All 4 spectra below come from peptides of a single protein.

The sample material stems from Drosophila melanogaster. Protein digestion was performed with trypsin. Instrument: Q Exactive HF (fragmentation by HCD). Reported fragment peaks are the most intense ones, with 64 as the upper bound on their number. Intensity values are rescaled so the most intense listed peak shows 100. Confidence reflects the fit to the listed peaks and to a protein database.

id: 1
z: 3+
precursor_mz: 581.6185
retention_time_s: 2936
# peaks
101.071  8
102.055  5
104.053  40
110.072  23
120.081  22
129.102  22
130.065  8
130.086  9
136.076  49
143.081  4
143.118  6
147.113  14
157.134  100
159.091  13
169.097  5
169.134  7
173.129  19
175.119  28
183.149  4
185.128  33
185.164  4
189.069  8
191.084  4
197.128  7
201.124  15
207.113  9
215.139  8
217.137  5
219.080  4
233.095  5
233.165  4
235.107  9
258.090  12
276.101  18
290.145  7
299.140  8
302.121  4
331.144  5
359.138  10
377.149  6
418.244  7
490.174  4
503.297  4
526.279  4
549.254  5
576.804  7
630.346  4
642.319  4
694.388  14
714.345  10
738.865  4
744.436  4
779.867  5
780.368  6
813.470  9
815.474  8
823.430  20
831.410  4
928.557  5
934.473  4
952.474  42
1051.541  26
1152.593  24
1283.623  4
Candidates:
#1 AIMGSMTVEEIYKDR, 99%
Peaks accounted for: 102.06 -> imm E, 104.05 -> imm M, 136.08 -> imm Y, 157.13 -> a2, 173.13 -> int(TV-CO), 175.12 -> y1, 185.13 -> b2, 189.07 -> int(MG), 191.08 -> int(SM-CO), 201.12 -> int(TV), 219.08 -> int(SM), 233.10 -> int(MT), 258.09 -> int(MGS-H2O), 276.10 -> int(MGS), 290.15 -> y2, 377.15 -> int(GSMT), 418.24 -> y3, 526.28 -> y8^2, 576.80 -> y9^2, 642.32 -> y10^2, 694.39 -> y5, 714.35 -> y12^2, 779.87 -> y13^2, 780.37 -> y13^2 13C, 823.43 -> y6, 952.47 -> y7, 1051.54 -> y8, 1152.59 -> y9, 1283.62 -> y10

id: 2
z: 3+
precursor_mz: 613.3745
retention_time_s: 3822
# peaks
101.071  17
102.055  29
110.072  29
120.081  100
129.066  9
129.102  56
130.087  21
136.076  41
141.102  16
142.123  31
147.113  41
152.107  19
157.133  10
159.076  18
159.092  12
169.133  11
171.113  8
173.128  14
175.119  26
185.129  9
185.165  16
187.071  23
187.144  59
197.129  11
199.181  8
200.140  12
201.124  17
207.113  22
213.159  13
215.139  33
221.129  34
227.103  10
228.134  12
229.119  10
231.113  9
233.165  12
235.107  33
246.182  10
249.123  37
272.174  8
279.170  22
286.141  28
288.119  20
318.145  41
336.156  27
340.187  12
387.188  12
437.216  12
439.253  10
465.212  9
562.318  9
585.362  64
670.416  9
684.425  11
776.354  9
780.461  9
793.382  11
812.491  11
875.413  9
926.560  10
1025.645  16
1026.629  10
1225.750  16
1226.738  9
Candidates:
#1 LTGEVLSIVNKVPELVK, 99%
Peaks accounted for: 102.06 -> imm E, 129.10 -> y1-H2O, 130.09 -> y1-NH3, 147.11 -> y1, 187.14 -> a2, 197.13 -> b2-H2O, 215.14 -> b2, 246.18 -> y2, 286.14 -> int(GEV), 288.12 -> int(TGE), 340.19 -> int(PEL), 387.19 -> int(TGEV), 439.25 -> int(VPEL), 585.36 -> y5, 684.43 -> y6, 812.49 -> y15^2, 926.56 -> y8, 1025.65 -> y9, 1225.75 -> y11

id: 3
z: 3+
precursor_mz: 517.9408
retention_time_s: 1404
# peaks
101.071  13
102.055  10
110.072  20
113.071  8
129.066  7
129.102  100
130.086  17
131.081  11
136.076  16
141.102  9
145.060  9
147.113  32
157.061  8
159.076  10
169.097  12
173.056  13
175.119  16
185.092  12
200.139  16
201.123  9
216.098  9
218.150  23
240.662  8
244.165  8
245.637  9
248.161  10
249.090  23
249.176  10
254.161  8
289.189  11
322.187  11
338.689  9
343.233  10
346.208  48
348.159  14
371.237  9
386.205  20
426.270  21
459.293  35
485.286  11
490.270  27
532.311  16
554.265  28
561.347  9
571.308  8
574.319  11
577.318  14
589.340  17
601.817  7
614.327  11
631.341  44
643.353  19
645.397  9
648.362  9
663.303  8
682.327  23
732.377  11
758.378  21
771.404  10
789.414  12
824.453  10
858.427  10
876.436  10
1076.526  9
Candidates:
#1 KITM[Oxidation]VSSGTGDIGAAK, 99%
Peaks accounted for: 129.10 -> y1-H2O, 130.09 -> y1-NH3, 147.11 -> y1, 200.14 -> y2-H2O, 201.12 -> y2-NH3, 216.10 -> int(GTG), 218.15 -> y2, 245.64 -> b4^2, 289.19 -> y3, 338.69 -> b6^2, 343.23 -> b3, 346.21 -> y4, 348.16 -> int(TM[Oxidation]V), 386.21 -> y9-H2O^2, 426.27 -> b4-CH4SO, 459.29 -> y5, 490.27 -> b4, 574.32 -> y6, 589.34 -> b5, 631.34 -> y7, 771.40 -> y9-H2O, 789.41 -> y9, 858.43 -> y10-H2O, 876.44 -> y10

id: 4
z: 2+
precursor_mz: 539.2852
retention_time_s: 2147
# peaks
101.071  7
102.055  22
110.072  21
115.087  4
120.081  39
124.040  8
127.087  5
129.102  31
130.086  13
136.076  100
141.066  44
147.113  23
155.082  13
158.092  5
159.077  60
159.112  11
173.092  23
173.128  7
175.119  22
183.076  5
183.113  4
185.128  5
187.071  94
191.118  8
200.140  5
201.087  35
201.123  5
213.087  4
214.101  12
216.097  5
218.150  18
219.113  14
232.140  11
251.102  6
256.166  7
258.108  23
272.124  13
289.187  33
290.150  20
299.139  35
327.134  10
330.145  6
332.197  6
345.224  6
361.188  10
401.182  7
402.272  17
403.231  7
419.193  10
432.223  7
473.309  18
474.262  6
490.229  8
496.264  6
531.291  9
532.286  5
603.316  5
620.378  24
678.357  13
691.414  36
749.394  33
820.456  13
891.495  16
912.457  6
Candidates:
#1 GEAEAFAIAAK, 99%
Peaks accounted for: 102.06 -> imm E, 120.08 -> imm F, 129.10 -> y1-H2O, 130.09 -> y1-NH3, 147.11 -> y1, 159.08 -> a2, 187.07 -> b2, 200.14 -> y2-H2O, 201.12 -> y2-NH3, 218.15 -> y2, 256.17 -> int(AIA), 258.11 -> b3, 272.12 -> int(AEA), 289.19 -> y3, 290.15 -> int(AFA), 332.20 -> int(FAI), 402.27 -> y4, 419.19 -> int(AEAF), 473.31 -> y5, 620.38 -> y6, 691.41 -> y7, 820.46 -> y8, 891.50 -> y9

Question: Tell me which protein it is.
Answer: Flotillin-1 (Flo1, O61491).

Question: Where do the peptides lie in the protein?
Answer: AIMGSMTVEEIYKDR (113-127), GEAEAFAIAAK (323-333), KITMVSSGTGDIGAAK (380-395), LTGEVLSIVNKVPELVK (396-412).

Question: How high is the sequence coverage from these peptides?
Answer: 59 of the 426 residues, or 14%.